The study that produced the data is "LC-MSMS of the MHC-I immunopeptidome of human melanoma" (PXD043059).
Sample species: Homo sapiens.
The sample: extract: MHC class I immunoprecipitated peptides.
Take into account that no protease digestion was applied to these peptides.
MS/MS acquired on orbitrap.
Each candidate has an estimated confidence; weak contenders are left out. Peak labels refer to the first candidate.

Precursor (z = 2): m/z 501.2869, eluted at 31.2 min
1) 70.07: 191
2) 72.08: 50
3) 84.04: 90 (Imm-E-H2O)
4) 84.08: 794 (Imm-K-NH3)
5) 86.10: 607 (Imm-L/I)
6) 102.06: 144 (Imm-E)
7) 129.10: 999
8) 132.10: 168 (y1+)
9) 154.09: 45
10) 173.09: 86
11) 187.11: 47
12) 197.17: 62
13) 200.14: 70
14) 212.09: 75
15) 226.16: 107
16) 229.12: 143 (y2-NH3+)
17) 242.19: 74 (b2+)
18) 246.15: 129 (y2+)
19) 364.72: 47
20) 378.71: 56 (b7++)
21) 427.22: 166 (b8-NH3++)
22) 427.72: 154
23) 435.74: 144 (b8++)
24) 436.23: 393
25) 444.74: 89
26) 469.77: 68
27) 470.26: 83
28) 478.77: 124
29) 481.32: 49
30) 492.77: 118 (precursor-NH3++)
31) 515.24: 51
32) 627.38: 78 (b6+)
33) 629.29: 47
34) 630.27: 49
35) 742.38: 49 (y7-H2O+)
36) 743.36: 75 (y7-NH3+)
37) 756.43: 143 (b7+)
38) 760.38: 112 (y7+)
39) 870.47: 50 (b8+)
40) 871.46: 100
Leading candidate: KIKEGAENL
Posterior probability: 0.50
Competing matches: KLKEGAENL, 0.35; LKKEQENL, 0.10